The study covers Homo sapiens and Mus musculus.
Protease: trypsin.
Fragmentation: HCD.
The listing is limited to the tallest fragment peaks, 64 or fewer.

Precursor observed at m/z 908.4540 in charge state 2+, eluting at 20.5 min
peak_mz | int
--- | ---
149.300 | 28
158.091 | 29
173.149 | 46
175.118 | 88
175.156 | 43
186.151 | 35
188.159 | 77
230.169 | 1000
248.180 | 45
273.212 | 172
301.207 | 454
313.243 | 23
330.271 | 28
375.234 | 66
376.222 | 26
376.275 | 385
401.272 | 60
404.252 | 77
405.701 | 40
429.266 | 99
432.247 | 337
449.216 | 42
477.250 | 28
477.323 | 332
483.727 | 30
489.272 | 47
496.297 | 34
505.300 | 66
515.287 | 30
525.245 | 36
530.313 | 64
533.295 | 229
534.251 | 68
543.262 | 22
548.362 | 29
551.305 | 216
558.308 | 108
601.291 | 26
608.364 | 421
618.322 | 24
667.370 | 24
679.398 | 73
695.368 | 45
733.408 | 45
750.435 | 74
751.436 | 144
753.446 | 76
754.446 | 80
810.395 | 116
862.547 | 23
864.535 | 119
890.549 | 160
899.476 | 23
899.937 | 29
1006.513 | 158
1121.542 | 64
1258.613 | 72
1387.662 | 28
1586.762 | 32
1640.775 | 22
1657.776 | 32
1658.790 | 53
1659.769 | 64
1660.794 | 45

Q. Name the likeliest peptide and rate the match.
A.
1. [+229.1629]-AQEHDSSTLNESIR (confidence 99%)

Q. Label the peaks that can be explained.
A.
- whole tag, 230.169
- b1, 301.207
- a1, 273.212
- y9, 1006.513
- b5, 810.395
- b3, 558.308
- b2, 429.266
- y1, 175.118
- y11, 1258.613
- b8-18^2+, 534.251
- y3, 375.234
- a3, 530.313
- y10, 1121.542
- a2, 401.272
- b4, 695.368
- b7-18^2+, 483.727
- prec-17^2+, 899.937
- y1-17, 158.091
- y12, 1387.662
- y5-17, 601.291
- a4, 667.370
- y5, 618.322
- b8^2+, 543.262